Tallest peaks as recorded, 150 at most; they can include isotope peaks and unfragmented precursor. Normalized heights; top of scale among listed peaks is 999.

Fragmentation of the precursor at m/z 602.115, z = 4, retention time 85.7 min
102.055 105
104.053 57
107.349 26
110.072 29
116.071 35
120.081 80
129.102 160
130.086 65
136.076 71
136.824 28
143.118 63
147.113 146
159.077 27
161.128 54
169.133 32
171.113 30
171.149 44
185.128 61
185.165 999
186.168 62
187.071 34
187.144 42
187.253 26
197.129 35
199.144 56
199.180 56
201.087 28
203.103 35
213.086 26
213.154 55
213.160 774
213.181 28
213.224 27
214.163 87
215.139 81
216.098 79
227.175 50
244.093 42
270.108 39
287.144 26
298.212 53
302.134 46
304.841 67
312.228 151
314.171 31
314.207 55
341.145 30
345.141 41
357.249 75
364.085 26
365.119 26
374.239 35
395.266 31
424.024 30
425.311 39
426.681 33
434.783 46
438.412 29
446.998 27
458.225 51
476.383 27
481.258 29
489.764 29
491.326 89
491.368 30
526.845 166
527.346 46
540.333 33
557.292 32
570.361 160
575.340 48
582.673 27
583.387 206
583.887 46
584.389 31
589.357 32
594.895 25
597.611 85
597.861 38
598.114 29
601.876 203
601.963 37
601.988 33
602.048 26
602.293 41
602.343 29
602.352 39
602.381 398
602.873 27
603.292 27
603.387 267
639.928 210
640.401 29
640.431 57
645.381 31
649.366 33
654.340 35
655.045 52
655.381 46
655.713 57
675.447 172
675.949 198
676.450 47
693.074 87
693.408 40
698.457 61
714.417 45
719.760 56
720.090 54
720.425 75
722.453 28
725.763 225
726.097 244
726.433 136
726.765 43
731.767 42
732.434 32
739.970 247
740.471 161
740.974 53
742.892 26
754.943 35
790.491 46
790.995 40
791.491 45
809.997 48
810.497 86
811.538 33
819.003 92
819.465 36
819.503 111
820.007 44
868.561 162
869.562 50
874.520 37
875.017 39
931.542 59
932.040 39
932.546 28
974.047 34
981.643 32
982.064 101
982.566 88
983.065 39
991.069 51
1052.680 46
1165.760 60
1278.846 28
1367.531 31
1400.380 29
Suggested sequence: IVVLTNEGTEALLALGIKPVGAVK (prob. 99%)
Chemical formula: C110H193N27O32; Theoretical neutral mass: 2404.4305 Da; Matched intensity: 65%; Bond coverage: 18 of 23; Protein match: Probable siderophore-binding lipoprotein YfiY (yfiY, O31567); Species: Bacillus subtilis; Precursor neutral mass: 2404.431 Da
Labelled peaks:
ion	m/z
y1	147.113
y4	374.239
y6	570.361
y7	698.457
y8	811.538
y9	868.561
y9++	434.783
y10	981.643
y10++	491.326
y11	1052.680
y11++	526.845
y12	1165.760
y12++	583.387
y13	1278.846
y13++	639.928
y14++	675.447
y15++	739.970
y16++	790.491
y17++	819.003
y18+++	589.357
y20++	991.069
y22+++	731.767
b2	213.160
b3	312.228
b4	425.311
b6	640.401
y1-H2O	129.102
y1-NH3	130.086
y17-H2O++	809.997
y17-NH3++	810.497
y18-H2O++	874.520
y19-H2O++	931.542
y20-H2O++	982.064
a2	185.165
parent-H2O++++	597.611
parent-NH3++++	597.861
LG-CO internal	143.118
GT internal	159.077
PV-CO internal	169.133
LG internal	171.113
VV-CO internal	171.149
AL internal	185.128
EG internal	187.071
LT-CO internal	187.144
PV internal	197.129
VV internal	199.144
LL-CO internal	199.180
EA internal	201.087
LT internal	215.139
TN internal	216.098
LL internal	227.175
NE internal	244.093
ALL internal	298.212
TEA internal	302.134
EAL internal	314.171
VLT internal	314.207
TNE internal	345.141
LTNE internal	458.225
immonium E	102.055
a2 isotope	186.168
b2 isotope	214.163
y11++ isotope	527.346
y12++ isotope	583.887
y12++ 2nd isotope	584.389
parent-NH3++++ isotope	598.114
y13++ isotope	640.431
y14++ isotope	675.949
y14++ 2nd isotope	676.450
y15++ isotope	740.471
y15++ 2nd isotope	740.974
y16++ isotope	790.995
y16++ 2nd isotope	791.491
y17++ isotope	819.503
y17++ 2nd isotope	820.007
y9 isotope	869.562
y18-H2O++ isotope	875.017
y19-H2O++ isotope	932.040
y19-H2O++ 2nd isotope	932.546
y20-H2O++ isotope	982.566
y20-H2O++ 2nd isotope	983.065

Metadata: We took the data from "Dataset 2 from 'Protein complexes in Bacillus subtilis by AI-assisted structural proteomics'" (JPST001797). The biological material was derived from Bacillus subtilis subsp. subtilis str. 168. Recorded for this sample: strain: 168; material: cell debris (insoluble fraction); treatment: in-cell crosslinking with DSSO; fraction: SCX 6. Digest: trypsin. Instrument | Q Exactive HF.